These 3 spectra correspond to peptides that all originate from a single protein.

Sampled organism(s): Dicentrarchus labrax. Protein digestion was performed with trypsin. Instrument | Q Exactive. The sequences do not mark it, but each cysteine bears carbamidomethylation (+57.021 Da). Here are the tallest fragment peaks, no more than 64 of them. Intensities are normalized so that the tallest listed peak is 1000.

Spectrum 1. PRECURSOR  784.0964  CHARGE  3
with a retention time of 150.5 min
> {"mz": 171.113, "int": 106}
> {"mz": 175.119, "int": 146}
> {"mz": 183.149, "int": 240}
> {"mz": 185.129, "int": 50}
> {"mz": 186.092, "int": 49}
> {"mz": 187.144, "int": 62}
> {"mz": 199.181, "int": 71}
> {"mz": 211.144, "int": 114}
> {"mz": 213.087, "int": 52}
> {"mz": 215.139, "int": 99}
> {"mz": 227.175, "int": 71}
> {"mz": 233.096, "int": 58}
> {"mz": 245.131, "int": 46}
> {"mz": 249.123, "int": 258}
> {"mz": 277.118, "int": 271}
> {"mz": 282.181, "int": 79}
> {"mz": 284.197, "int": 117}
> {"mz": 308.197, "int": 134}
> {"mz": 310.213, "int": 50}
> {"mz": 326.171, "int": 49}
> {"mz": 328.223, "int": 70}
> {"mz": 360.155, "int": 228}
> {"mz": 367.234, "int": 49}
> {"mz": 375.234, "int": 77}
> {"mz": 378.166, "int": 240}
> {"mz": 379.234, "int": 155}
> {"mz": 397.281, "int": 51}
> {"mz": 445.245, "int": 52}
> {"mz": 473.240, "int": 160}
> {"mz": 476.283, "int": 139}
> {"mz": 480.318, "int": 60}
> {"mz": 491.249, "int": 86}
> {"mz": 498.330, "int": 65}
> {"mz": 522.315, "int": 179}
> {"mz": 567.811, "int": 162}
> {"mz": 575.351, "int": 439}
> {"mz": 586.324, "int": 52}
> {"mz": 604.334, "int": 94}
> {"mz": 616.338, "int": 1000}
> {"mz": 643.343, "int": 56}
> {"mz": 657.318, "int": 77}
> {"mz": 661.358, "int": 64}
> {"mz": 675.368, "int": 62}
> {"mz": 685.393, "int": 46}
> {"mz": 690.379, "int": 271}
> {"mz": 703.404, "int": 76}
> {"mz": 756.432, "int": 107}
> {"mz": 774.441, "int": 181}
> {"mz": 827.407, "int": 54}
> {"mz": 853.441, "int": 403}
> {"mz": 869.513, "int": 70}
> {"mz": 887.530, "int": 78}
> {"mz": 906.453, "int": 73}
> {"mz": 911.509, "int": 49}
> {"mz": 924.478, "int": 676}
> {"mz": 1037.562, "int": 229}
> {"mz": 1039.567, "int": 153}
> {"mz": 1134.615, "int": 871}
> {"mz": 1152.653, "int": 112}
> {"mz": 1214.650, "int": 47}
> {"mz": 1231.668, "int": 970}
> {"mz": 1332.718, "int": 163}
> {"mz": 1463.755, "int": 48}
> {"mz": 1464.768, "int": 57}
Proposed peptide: FETLIVALMTPPIAYDVTSLR
ID confidence: high
Alternative assignments: nothing close
Fragment matches: 171.113 internal VA, 175.119 y1, 183.149 internal PI-CO, 185.129 internal AL, 187.144 internal TL-CO, 199.181 internal LI-CO, 211.144 internal PI, 215.139 internal TL, 227.175 internal LI, 233.096 internal MT, 245.131 internal LM, 249.123 a2, 277.118 b2, 282.181 internal PIA, 284.197 internal IVA, 308.197 internal PPI, 310.213 internal TLI-H2O, 328.223 internal TLI, 360.155 b3-H2O, 375.234 y3, 378.166 b3, 379.234 internal PPIA, 397.281 internal LIVA, 445.245 internal PIAY, 473.240 b4-H2O, 476.283 y4, 491.249 b4, 567.811 y10(2+), 575.351 y5, 586.324 b5-H2O, 604.334 b5, 616.338 y11(2+), 685.393 b6-H2O, 690.379 y6, 703.404 b6, 756.432 b7-H2O, 774.441 b7, 853.441 y7, 869.513 b8-H2O, 887.530 b8, 924.478 y8, 1037.562 y9, 1134.615 y10, 1214.650 y11-NH3, 1231.668 y11, 1332.718 y12, 1463.755 y13, 1464.768 y13 13C

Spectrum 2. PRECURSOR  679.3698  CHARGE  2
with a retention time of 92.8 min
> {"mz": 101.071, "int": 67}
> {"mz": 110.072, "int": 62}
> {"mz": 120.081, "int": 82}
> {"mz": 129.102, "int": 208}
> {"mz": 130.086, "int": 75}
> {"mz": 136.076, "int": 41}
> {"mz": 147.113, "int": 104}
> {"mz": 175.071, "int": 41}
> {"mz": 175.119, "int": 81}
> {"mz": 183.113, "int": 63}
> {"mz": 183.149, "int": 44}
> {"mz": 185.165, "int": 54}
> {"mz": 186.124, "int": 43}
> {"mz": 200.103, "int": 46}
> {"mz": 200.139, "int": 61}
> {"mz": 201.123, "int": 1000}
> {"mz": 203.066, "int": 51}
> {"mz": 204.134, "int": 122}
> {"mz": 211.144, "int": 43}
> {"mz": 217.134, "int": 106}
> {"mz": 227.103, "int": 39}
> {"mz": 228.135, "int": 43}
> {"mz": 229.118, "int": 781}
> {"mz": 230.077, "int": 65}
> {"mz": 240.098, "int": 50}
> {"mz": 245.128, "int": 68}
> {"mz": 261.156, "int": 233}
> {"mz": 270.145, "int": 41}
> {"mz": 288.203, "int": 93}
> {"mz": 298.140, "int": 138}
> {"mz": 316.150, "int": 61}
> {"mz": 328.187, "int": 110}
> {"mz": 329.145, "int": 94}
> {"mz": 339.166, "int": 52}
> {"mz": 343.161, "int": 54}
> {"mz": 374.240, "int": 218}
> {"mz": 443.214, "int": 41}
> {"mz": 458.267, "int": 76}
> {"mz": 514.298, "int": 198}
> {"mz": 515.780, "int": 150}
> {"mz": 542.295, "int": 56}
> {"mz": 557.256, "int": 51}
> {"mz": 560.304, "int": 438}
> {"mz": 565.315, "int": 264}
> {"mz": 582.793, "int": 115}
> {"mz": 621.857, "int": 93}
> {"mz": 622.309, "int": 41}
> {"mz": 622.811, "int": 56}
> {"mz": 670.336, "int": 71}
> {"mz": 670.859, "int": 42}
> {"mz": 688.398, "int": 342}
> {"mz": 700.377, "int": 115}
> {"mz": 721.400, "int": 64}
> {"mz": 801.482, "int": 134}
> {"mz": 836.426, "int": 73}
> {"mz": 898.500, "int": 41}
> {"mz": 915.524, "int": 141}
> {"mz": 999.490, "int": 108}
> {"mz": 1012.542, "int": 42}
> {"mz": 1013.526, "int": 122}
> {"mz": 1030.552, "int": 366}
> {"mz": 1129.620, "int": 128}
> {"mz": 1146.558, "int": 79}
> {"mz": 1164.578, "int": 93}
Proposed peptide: DLVDNLKGELGGK
ID confidence: high
Alternative assignments: nothing close
Fragment matches: 129.102 y1-H2O, 130.086 y1-NH3, 147.113 y1, 186.124 y2-H2O, 200.139 internal NL-CO, 201.123 a2, 204.134 y2, 228.135 internal NL, 229.118 b2, 230.077 internal DN, 261.156 y3, 328.187 b3, 329.145 internal VDN, 343.161 internal DNL, 374.240 y4, 443.214 b4, 458.267 y9(2+), 515.780 y10(2+), 542.295 y6-H2O, 557.256 b5, 560.304 y6, 565.315 y11(2+), 621.857 y12(2+), 670.336 b6, 670.859 precursor-NH3(2+), 688.398 y7, 801.482 y8, 898.500 y9-NH3, 915.524 y9, 1012.542 y10-H2O, 1013.526 y10-NH3, 1030.552 y10, 1129.620 y11

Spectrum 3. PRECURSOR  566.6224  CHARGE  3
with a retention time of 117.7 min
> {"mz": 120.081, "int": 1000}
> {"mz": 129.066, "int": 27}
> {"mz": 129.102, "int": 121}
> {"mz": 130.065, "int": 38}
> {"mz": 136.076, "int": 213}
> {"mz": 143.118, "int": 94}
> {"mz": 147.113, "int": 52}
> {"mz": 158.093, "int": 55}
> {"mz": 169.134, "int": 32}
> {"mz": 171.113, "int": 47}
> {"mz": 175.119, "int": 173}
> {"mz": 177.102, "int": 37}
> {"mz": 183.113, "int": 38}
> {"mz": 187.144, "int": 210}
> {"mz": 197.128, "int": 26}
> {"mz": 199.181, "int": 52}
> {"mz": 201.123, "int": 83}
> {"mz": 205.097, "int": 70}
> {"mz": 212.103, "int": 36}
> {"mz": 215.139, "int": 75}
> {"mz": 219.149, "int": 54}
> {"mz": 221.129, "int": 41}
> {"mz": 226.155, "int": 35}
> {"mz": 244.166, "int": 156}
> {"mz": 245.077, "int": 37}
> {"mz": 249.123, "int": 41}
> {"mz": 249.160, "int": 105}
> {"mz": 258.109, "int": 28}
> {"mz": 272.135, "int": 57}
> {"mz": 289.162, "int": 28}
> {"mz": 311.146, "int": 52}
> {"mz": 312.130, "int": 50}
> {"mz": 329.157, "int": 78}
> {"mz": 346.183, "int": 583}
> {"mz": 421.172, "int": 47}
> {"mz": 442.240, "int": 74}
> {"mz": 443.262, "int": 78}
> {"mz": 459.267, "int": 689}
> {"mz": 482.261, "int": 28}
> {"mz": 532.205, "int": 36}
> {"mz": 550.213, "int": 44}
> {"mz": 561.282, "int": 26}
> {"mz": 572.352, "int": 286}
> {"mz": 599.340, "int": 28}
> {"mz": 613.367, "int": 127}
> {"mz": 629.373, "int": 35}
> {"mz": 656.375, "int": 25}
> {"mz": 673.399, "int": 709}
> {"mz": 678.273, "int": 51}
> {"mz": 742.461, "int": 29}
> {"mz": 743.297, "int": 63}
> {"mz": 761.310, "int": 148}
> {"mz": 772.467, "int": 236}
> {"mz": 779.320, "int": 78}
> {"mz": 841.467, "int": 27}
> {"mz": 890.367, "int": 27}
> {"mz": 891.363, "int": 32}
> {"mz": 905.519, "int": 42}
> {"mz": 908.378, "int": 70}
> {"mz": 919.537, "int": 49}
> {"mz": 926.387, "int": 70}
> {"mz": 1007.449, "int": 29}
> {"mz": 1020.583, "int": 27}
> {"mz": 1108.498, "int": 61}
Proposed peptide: FGTDEQTFVTILGNR
ID confidence: high
Alternative assignments: nothing close
Fragment matches: 120.081 immonium F, 143.118 internal LG-CO, 158.093 y1-NH3, 171.113 internal LG, 175.119 y1, 177.102 a2, 183.113 internal VT-H2O, 187.144 internal TI-CO, 197.128 internal TI-H2O, 201.123 internal VT, 205.097 b2, 215.139 internal TI, 221.129 internal TF-CO, 245.077 internal DE, 249.123 internal TF, 258.109 internal EQ, 272.135 y2-NH3, 289.162 y2, 329.157 y3-NH3, 346.183 y3, 421.172 b4, 442.240 y4-NH3, 459.267 y4, 532.205 b5-H2O, 550.213 b5, 572.352 y5, 656.375 y6-NH3, 673.399 y6, 678.273 b6, 761.310 b7-H2O, 772.467 y7, 779.320 b7, 908.378 b8-H2O, 919.537 y8, 926.387 b8, 1007.449 b9-H2O, 1020.583 y9, 1108.498 b10-H2O

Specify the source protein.
Annexin (anxa5b, A0A8C4I3K7).

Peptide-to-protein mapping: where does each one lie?
DLVDNLKGELGGK (64-76), FETLIVALMTPPIAYDVTSLR (77-97), FGTDEQTFVTILGNR (185-199).

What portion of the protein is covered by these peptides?
Of the 319 residues in the protein, the peptides cover 49, or 15%.